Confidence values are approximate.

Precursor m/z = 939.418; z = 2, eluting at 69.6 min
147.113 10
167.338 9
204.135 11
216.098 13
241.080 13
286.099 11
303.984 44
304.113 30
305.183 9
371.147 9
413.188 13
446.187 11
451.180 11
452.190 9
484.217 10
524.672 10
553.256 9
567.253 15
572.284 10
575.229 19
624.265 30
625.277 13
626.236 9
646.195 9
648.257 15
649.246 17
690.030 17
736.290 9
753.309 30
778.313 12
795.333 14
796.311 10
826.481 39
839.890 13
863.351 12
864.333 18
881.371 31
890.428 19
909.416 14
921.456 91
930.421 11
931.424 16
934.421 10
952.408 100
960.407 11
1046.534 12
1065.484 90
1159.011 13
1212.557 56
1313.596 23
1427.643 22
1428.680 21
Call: no reliable match

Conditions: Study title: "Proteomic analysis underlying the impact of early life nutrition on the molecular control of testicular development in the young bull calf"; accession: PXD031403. Organism: Bos taurus. Experimental condition: material: testes parenchyma. Peptides were generated by digestion with trypsin. The mass spectrometer used was Q Exactive, with HCD as the fragmentation method.